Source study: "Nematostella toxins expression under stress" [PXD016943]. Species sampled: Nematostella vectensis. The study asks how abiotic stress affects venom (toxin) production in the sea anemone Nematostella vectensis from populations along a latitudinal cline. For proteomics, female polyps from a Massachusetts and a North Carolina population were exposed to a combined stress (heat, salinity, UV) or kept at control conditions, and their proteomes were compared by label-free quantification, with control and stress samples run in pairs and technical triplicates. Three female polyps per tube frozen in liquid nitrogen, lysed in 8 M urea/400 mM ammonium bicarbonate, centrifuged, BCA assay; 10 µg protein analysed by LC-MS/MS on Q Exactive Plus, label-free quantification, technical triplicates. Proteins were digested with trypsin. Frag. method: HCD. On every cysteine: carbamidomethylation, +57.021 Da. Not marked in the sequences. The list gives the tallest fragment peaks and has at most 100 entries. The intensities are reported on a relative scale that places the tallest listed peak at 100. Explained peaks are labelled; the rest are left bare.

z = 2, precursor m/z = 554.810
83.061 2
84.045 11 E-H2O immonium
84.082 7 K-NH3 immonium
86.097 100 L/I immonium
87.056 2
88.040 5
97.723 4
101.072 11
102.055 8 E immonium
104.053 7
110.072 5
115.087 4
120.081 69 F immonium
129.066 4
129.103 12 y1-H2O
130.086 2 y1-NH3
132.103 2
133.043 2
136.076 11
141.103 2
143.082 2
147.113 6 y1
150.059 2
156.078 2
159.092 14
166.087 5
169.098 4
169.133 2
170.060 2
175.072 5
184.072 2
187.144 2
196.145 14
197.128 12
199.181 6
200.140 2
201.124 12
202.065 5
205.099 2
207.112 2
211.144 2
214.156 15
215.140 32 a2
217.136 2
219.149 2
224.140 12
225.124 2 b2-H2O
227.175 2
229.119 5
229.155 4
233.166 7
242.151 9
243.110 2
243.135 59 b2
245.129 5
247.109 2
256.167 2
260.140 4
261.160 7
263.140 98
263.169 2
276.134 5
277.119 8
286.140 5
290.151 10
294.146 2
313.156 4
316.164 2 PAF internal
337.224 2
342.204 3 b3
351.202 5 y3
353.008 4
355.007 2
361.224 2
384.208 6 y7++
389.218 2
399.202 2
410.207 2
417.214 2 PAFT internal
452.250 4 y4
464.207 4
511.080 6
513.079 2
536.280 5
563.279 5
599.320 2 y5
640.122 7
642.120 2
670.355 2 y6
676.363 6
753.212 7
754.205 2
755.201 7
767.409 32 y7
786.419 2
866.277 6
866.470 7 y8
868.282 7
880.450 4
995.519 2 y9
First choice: IEVPAFTFGK [0.99]
Modified residues: none; Chemical formula: C54H81N11O14; Theoretical neutral mass: 1107.5964 Da; Share of listed intensity explained: 45%; Backbone bonds with an ion: 8 of 9; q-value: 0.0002; Protein match: Elongation factor 1-gamma (NEMVEDRAFT_v1g178546, A7RIW1); Protein's organism: Nematostella vectensis; Precursor neutral mass: 1107.605 Da